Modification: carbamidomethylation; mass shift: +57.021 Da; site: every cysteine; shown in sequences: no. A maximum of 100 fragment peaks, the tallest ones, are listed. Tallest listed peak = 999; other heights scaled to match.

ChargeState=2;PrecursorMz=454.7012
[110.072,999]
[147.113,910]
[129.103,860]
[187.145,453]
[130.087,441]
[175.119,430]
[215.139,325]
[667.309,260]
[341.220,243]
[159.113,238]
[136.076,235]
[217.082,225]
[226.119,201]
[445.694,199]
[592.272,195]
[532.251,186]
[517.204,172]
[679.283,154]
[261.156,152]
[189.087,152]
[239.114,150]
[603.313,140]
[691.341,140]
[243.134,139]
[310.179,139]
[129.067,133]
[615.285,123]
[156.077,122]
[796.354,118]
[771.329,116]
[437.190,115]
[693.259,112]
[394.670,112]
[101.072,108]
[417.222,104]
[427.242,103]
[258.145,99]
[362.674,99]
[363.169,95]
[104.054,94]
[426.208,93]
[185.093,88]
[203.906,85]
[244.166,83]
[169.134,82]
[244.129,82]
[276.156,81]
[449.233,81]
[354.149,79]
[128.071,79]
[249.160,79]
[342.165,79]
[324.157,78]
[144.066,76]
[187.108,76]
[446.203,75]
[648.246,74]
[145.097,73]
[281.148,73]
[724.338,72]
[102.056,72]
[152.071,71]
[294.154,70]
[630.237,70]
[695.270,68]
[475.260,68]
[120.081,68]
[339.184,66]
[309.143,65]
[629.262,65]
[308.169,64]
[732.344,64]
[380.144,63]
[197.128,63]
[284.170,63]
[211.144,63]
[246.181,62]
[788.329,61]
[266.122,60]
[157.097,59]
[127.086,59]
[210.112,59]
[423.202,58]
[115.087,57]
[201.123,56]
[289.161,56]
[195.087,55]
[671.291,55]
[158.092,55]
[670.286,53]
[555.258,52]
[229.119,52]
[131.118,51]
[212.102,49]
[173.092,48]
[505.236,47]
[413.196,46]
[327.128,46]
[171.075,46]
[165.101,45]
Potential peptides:
1. HTDYMNK (0.99)
Modifications: none
Molecular formula: C38H57N11O13S
Calculated mass: 907.3858 Da
Precursor mass error: +2.2 ppm
Matched intensity: 35%
Bonds covered: 6 of 6
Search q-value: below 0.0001
Species: Homo sapiens
Neutral mass: 907.388 Da
Marked peaks: [(147.11, "y1"), (261.16, "y2"), (555.26, "y4"), (670.29, "y5"), (771.33, "y6"), (239.11, "b2"), (517.20, "b4"), (648.25, "b5"), (129.10, "y1-H2O"), (130.09, "y1-NH3"), (244.13, "y2-NH3"), (630.24, "b5-H2O"), (445.69, "precursor-H2O^2"), (380.14, "int TDY"), (104.05, "M immonium"), (110.07, "H immonium"), (136.08, "Y immonium")]

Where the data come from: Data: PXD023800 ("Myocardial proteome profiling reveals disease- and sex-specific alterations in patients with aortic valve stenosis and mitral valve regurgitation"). The sample comes from Homo sapiens. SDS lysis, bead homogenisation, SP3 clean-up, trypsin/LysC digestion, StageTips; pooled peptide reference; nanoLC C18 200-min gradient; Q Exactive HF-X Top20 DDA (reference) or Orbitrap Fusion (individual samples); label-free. Sample conditions: run type: pooled QC; method: Q Exactive HF-X, label-free data-dependent acquisition, unfractionated. The protease used was trypsin. The experiment used HCD for fragmentation.